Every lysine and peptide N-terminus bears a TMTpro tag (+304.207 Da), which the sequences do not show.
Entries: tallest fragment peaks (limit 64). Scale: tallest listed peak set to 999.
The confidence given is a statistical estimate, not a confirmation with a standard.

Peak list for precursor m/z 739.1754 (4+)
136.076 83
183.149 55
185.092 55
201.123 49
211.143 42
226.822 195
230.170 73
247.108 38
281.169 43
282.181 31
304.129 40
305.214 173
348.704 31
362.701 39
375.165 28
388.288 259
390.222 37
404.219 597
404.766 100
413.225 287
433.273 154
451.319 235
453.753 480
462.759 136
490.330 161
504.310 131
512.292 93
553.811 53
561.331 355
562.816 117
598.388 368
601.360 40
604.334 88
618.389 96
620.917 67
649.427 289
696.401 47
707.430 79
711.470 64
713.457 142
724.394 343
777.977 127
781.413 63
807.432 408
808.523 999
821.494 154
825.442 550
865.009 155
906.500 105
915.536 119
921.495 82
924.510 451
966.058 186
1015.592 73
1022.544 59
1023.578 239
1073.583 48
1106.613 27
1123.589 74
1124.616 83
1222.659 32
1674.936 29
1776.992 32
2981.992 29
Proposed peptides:
  QAGYTVVTTSSEQGKPLFK - 0.99
Modified residues: only the fixed ones; Elemental formula: C115[13C]21H220N26[15N]6O39; Calculated mass: 2952.6742 Da; Precursor mass error: -0.6 ppm; Share of listed intensity explained: 67%; Cleavages seen: 18 of 18
Matched peaks: y1 at 451.319 | y2 at 598.388 | y3 at 711.470 | y4 at 808.523 | y4(2+) at 404.766 | y5(2+) at 620.917 | y6(2+) at 649.427 | y7(2+) at 713.457 | y8(2+) at 777.977 | y9(2+) at 821.494 | y10(2+) at 865.009 | y11(2+) at 915.536 | y12(2+) at 966.058 | y13(2+) at 1015.592 | b1 at 433.273 | b2 at 504.310 | b3 at 561.331 | b4 at 724.394 | b5 at 825.442 | b6 at 924.510 | b7 at 1023.578 | b8 at 1124.616 | b15(2+) at 1073.583 | b5-H2O at 807.432 | b6-H2O at 906.500 | b8-H2O at 1106.613 | a4 at 696.401 | int PL-CO at 183.149 | int TV at 201.123 | int PL at 211.143 | int GK at 490.330 | int QGK at 618.389 | Y immonium at 136.076 | whole tag at 305.214

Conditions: Cleavage enzyme: trypsin. The instrument was Orbitrap Fusion Lumos.